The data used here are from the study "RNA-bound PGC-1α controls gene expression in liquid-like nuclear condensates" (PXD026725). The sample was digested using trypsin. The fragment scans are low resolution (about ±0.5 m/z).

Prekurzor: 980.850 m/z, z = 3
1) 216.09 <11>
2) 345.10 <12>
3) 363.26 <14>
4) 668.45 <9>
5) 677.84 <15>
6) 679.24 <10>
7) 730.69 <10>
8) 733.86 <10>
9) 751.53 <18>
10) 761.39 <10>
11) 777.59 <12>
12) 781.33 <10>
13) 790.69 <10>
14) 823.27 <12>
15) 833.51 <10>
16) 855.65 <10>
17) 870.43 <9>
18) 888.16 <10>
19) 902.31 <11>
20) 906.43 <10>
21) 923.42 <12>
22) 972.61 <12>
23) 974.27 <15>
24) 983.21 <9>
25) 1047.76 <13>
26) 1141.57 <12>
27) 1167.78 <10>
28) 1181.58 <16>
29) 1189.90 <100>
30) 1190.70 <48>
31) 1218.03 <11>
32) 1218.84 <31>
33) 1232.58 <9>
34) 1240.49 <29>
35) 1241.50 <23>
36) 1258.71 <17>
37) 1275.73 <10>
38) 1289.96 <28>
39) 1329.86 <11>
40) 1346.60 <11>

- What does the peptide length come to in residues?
  Peptide length = 26 residues.

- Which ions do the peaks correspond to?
  - 345.10: b3-H2O
- 363.26: b3
- 730.69: y13++
- 751.53: y6
- 761.39: b7
- 833.51: b15++
- 923.42: y16++
- 1141.57: y20++
- 1167.78: b11
- 1189.90: y21++
- 1240.49: y22++
- 1258.71: y11-NH3
- 1275.73: y11
- 1289.96: y23++
- 1329.86: y12-NH3
- 1346.60: y12

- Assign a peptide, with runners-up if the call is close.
  FSQVTPTSFTAQWIAPSVQLTGYRVR [near certain]

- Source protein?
  Fibronectin (Fn1, P11276), residues 1820 to 1845; it is shared, with other genes numbering 2.

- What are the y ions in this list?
  y6, y11, y12, y13, y16, y20, y21, y22 and y23.

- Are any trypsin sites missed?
  n = 1; after R24.

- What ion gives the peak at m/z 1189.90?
  At m/z 1189.90: y21++, corresponding to the last 21 residues (PTSFTAQWIAPSVQLTGYRVR), charge 2+.